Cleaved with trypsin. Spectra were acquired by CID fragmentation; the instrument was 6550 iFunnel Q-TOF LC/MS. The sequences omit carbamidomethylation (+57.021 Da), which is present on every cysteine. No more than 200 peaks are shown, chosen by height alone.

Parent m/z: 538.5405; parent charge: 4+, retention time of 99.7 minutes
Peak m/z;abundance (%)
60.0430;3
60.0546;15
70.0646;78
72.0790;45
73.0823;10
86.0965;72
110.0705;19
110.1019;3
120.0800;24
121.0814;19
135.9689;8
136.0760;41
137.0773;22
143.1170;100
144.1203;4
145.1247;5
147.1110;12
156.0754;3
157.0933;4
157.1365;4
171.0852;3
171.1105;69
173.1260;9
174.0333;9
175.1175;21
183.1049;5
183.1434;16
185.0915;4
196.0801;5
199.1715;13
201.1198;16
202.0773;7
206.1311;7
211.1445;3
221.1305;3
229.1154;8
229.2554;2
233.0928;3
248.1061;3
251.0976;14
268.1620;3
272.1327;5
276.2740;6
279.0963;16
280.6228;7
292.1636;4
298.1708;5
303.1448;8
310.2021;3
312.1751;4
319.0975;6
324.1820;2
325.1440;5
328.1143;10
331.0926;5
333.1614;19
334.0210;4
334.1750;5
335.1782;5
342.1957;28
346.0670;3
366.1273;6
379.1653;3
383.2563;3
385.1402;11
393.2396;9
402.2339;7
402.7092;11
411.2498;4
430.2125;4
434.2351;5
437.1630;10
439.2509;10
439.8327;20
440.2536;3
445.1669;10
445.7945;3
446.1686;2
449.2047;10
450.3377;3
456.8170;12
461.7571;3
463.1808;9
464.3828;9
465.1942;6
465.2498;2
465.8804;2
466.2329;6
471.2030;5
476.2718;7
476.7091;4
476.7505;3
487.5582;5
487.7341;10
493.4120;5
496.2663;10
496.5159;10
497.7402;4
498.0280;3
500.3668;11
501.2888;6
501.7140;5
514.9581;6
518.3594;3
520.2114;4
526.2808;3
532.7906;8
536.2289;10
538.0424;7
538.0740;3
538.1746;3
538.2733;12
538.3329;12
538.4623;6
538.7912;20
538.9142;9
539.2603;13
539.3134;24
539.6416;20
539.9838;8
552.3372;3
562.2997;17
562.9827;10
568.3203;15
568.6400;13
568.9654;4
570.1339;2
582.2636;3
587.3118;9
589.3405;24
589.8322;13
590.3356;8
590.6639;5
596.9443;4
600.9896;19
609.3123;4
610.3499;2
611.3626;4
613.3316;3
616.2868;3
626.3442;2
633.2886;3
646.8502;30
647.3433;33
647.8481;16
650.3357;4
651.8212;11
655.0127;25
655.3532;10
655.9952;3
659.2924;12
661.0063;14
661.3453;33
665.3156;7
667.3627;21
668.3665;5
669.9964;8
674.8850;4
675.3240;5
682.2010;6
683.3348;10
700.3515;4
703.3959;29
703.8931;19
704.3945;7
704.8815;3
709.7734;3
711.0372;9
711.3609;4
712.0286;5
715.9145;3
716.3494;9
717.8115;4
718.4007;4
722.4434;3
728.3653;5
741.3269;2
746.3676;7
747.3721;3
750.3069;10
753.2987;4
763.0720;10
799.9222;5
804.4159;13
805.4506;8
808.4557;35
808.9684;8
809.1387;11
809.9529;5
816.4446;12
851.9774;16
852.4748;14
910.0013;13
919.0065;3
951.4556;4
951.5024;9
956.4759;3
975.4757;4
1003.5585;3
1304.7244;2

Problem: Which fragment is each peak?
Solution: 175.1175 y1, 312.1751 y2, 411.2498 y3, 610.3499 y5, 667.3627 y6, 804.4159 y7, 402.7092 y7²⁺, 951.5024 y8, 532.7906 y9²⁺, 589.3405 y10²⁺, 646.8502 y11²⁺, 703.3959 y12²⁺, 808.4557 y14²⁺, 851.9774 y15²⁺, 568.3203 y15³⁺, 661.0063 y17³⁺, 171.1105 b2, 334.1750 b3, 449.2047 b4, 536.2289 b5, 633.2886 b6, 746.3676 b7, 650.3357 y6-NH3, 728.3653 b7-H2O, 956.4759 b9-H2O, 143.1170 a2, 185.0915 internal SP, 211.1445 internal PI, 279.0963 internal YD, 366.1273 internal YDS, 463.1808 internal YDSP, 465.1942 internal VYDS, 552.3372 internal PILDL, 60.0430 S immonium, 70.0646 P immonium, 72.0790 V immonium, 86.0965 L/I immonium, 110.0705 H immonium, 120.0800 F immonium, 136.0760 Y immonium, 73.0823 V immonium isotope, 144.1203 a2 isotope, 661.3453 y17³⁺ isotope, 668.3665 y6 isotope, 703.8931 y12²⁺ isotope, 704.3945 y12²⁺ 2nd isotope, 747.3721 b7 isotope, 852.4748 y15²⁺ isotope

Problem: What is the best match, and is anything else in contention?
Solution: AVYDSPILDLLFHGAQVHR (99%)

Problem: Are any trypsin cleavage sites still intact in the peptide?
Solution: Zero.

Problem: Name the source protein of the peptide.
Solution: biotin synthase (L484_024696, W9RFB7, Morus notabilis), residues 50 to 68.